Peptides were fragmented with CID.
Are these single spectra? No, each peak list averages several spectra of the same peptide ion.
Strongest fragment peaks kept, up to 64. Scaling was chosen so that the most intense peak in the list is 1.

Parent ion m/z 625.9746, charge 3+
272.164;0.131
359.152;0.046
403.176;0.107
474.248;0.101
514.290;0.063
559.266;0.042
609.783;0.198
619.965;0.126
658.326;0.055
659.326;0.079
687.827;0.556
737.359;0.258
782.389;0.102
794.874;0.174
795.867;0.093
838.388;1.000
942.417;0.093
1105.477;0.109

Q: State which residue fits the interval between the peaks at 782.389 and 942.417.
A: Gap: 160.028 | Match: cysteine (C) with carbamidomethylation | Residue mass: 160.031

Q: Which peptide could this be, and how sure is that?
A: {"SLSDVGVLYC(cam)HMIEPR": "99%"}

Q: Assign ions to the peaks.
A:
y2	272.16
int(SDVG)	359.15
b4	403.18
y4	514.29
b6	559.27
y9++	609.78
p-H2O+++	619.97
b7	658.33
y11++	687.83
y12++	737.36
y6	782.39
y13++	794.87
y14++	838.39
y7	942.42
y8	1105.48

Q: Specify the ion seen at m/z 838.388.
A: The ion y14++ accounts for m/z 838.388: the last 14 residues (SDVGVLYCHMIEPR), charge 2+.